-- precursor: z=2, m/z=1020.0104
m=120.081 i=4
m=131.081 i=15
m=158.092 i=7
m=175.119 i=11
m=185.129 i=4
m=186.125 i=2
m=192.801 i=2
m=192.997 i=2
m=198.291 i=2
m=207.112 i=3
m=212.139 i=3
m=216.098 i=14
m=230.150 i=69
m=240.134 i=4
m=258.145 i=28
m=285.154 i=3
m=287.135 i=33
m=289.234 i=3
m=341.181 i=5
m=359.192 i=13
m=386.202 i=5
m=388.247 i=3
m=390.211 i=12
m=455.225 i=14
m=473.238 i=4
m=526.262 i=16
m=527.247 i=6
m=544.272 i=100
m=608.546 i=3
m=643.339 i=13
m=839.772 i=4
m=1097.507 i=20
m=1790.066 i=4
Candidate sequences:
1) (+57.02)-TVTNAVVTVPAYFNDSQR (prob. 40%)
Precursor neutral mass: 2038.006 Da
Fragment annotation: F immonium (120.08), a1+ (131.08), y1-NH3+ (158.09), y1+ (175.12), internal TN (216.10), a2+ (230.15), b2-H2O+ (240.13), b2+ (258.15), internal NAV (285.15), internal TNA (287.14), b3-H2O+ (341.18), b3+ (359.19), internal VTNA (386.20), y3+ (390.21), b4-H2O+ (455.23), b4+ (473.24), b5-H2O+ (526.26), b5-NH3+ (527.25), b5+ (544.27), b6+ (643.34), y9+ (1097.51)

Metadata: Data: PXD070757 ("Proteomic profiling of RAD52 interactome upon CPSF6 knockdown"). Biological source: Homo sapiens. Cleaved with trypsin. MS instrument: Q Exactive | fragmentation: HCD.